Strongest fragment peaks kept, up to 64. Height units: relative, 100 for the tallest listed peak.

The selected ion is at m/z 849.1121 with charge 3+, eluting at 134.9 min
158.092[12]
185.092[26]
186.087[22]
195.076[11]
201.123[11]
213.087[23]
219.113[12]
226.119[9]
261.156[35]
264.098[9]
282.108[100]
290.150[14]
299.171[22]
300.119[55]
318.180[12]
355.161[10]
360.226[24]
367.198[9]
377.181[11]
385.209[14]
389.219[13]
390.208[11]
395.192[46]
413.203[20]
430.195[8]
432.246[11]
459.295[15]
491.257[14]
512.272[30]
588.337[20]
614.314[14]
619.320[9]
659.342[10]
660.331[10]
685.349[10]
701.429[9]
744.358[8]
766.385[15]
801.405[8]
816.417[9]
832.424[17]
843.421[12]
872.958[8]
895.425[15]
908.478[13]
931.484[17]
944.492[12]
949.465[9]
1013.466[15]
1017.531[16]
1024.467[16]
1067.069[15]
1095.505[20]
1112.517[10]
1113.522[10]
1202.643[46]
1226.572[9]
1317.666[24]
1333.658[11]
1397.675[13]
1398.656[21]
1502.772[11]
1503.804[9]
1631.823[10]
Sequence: DPSIVFAAIEK[+57.0215]DPEQFIEVVNK (fairly high, 90%)
Mods: carbamidomethylation on K11; Elemental formula: C116H181N27O37; Theoretical neutral mass: 2544.3112 Da; Mass error: +1.3 ppm; Explained intensity: 63%; Cleavages seen: 16 of 21; From protein: Thiol:disulfide interchange protein (B9G79_14560, A0A1Z3NB67); Taxon: Bdellovibrio bacteriovorus; Measured neutral mass: 2544.314 Da
Marked peaks: {"282.108": "b3-18", "300.119": "b3", "1202.643": "y10", "395.192": "b4-18", "261.156": "y2", "512.272": "b5", "185.092": "a2", "360.226": "y3", "1317.666": "y11", "213.087": "b2", "413.203": "b4", "588.337": "y5", "1017.531": "y17^2+", "459.295": "y4", "1067.069": "y18^2+", "385.209": "a4", "290.150": "int. FAA", "908.478": "y15^2+", "389.219": "int. QFI", "219.113": "int. FA", "318.180": "int. VFA", "201.123": "int. SI", "195.076": "b2-18", "1502.772": "y12", "659.342": "b6", "1631.823": "y13", "355.161": "int. PEQ", "701.429": "y6", "816.417": "y13^2+", "801.405": "b8", "430.195": "int. EK[+57.0215]D", "744.358": "int. PEQFIE", "872.958": "y14^2+"}

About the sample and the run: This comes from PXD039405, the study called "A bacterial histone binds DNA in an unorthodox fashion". Sample conditions: organism: Bdellovibrio bacteriovorus; material: cells; extract: whole cell extract; method: Q Exactive, HCD, 120 min gradient. The protease here was trypsin. Peptide fragmentation: HCD.